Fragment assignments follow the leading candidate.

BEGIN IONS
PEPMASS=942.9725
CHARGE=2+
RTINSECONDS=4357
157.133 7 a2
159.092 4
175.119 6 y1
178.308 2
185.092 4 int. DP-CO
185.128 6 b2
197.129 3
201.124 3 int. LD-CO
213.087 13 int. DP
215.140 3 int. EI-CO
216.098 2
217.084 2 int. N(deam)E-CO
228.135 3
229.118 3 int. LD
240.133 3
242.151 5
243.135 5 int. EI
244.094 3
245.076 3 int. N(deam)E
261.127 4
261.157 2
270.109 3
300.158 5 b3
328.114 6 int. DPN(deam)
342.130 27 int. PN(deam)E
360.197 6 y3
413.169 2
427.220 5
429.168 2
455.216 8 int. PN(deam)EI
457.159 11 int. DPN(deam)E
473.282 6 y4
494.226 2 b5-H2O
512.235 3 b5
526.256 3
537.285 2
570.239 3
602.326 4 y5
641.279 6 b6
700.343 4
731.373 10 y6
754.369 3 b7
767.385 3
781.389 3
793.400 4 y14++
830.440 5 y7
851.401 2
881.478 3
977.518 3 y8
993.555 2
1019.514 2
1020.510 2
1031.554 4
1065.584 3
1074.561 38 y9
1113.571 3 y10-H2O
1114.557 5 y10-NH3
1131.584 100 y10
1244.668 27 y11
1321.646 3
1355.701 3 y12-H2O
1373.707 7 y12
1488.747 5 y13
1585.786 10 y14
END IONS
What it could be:
  ALDPN(deam)EIGPFVEELANR 99%
Share of listed intensity explained: 82%; Bond coverage: 14 of 16; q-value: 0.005; Observed mass: 1883.930 Da

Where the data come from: Protease for the digest: trypsin. MS used: Orbitrap Fusion Lumos.